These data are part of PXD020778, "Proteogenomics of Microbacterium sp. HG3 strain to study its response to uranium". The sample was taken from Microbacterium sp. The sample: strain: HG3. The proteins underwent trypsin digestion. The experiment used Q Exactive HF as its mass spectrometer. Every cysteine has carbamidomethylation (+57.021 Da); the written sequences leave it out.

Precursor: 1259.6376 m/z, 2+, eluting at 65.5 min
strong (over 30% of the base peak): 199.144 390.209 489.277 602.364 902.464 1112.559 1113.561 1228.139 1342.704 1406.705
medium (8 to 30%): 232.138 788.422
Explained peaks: 1342.70 -> y13-CH4SO | 1406.71 -> y13 | 390.21 -> y4 | 489.28 -> y5 | 602.36 -> y6 | 902.46 -> y9 | 1112.56 -> b11 | 199.14 -> b2 | 232.14 -> y2 | 788.42 -> y8
Sequence: VVIGEGEKDNAPM[Oxidation]LFNGEIVGTGR
Conf.: 90%
Next best: nothing close
Monoisotopic mass: 2517.2533 Da; Bonds covered: 8 of 23; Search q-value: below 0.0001; Neutral mass: 2517.261 Da; Stretches of unproven order: I3-A11, P12-F15, G17-E18, G21-T22, G23-R24